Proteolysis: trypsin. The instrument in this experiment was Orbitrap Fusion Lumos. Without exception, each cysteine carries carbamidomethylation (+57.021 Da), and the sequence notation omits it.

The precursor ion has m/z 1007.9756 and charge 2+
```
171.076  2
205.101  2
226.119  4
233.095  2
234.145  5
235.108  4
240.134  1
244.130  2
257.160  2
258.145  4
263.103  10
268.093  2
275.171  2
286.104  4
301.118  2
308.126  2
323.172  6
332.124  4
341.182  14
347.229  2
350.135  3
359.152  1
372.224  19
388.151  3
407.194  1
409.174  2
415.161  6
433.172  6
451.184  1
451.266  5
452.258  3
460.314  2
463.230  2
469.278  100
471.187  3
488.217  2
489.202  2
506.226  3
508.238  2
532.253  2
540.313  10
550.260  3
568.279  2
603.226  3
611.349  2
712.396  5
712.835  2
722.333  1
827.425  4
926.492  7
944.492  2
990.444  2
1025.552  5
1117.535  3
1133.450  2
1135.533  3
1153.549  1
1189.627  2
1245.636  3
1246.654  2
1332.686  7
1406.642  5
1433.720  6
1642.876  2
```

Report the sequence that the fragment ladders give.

Given a precursor m/z of 1007.9756 and a charge of 2+, the neutral mass equals 2013.937 Da.

Reading the y ions from the C-terminus, with water plus a proton (19.018) as the start:
y2 275.171: +256.153 = perhaps K + Q (order unknown)
y3 372.224: +97.053 = P
y4 469.278: +97.054 = P
y5 540.313: +71.035 = A
y6 611.349: +71.036 = A
y7 712.396: +101.047 = T
y8 827.425: +115.029 = D
y9 926.492: +99.067 = V
y10 1025.552: +99.060 = V
y12 1245.636: +220.084 = perhaps G + Y (order unknown)
y13 1332.686: +87.050 = S
y14 1433.720: +101.034 = T
Going from the last y ion to the whole peptide (MH+): 581.22 = a gap, left open

b fragments, read from the N-terminus, starting with one proton (1.007):
b2 263.103: +262.096 = perhaps D + F, or M + M (order unknown)
b3 350.135: +87.032 = S
b4 451.184: +101.049 = T

The complement of y 1433.720 lies 131.05 from b 451.184: M

Together the steps give [gap 262.096]STMTS[gap 220.084]VVDTAAPP[gap 256.153], with each open stretch written as its mass.

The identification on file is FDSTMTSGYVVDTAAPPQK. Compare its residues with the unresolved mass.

- FD: calculated 262.095, observed 262.096
- GY: calculated 220.085, observed 220.084
- QK: calculated 256.154, observed 256.153
Its calculated mass is 2013.935 Da, and the precursor gives 2013.937.

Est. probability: 99%
Matched peaks: 205.101 (int(TM-CO)), 226.119 (int(PQ)), 233.095 (int(TM)), 235.108 (a2), 240.134 (int(AAP)), 244.130 (int(TAA)), 257.160 (y2-H2O), 258.145 (y2-NH3), 263.103 (b2), 275.171 (y2), 308.126 (int(SGY)), 323.172 (int(PPQ)), 332.124 (b3-H2O), 341.182 (int(TAAP)), 350.135 (b3), 372.224 (y3), 407.194 (int(SGYV)), 409.174 (int(TSGY)), 433.172 (b4-H2O), 451.184 (b4), 451.266 (y4-H2O), 452.258 (y4-NH3), 469.278 (y4), 540.313 (y5), 611.349 (y6), 712.396 (y7), 827.425 (y8), 926.492 (y9), 1025.552 (y10), 1245.636 (y12), 1332.686 (y13), 1433.720 (y14)